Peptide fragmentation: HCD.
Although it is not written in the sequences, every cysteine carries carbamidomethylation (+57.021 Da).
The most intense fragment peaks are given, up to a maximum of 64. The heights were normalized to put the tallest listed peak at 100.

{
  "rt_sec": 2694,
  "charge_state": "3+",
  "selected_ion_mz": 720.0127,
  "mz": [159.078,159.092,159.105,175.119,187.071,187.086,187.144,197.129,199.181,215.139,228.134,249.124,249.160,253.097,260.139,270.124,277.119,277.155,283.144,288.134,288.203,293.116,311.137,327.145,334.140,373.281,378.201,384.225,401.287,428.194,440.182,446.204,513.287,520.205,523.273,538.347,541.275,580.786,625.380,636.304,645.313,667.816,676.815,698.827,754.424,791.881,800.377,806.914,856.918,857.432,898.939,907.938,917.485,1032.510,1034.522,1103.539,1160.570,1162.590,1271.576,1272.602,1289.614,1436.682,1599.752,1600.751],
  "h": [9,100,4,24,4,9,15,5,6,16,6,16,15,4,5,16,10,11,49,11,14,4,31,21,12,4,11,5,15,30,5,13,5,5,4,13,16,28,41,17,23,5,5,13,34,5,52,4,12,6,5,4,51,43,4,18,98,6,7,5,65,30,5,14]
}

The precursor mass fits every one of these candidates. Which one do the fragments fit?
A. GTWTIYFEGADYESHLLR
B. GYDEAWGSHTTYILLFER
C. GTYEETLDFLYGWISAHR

A, sequence GTWTIYFEGADYESHLLR.

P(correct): 0.99
Assignments: 175.119 [y1], 288.203 [y2], 401.287 [y3], 538.347 [y4], 625.380 [y5], 754.424 [y6], 917.485 [y7], 1032.510 [y8], 1160.570 [y10], 580.786 [y10(2+)], 1289.614 [y11], 645.313 [y11(2+)], 1436.682 [y12], 1599.752 [y13], 800.377 [y13(2+)], 856.918 [y14(2+)], 159.078 [b2], 446.204 [b4], 636.304 [y11-H2O(2+)], 327.145 [b3-H2O], 428.194 [b4-H2O], 541.275 [b5-H2O], 187.071 [int(EG)], 187.144 [int(TI-CO)], 197.129 [int(TI-H2O)], 215.139 [int(TI)], 249.124 [int(FE-CO)], 249.160 [int(IY-CO)], 260.139 [int(TW-CO)], 270.124 [int(TW-H2O)], 277.119 [int(FE)], 277.155 [int(IY)], 283.144 [int(YF-CO)], 288.134 [int(TW)], 293.116 [int(YE)], 311.137 [int(YF)], 334.140 [int(FEG)], 378.201 [int(TIY)], 440.182 [int(YFE)], 159.092 [imm. W]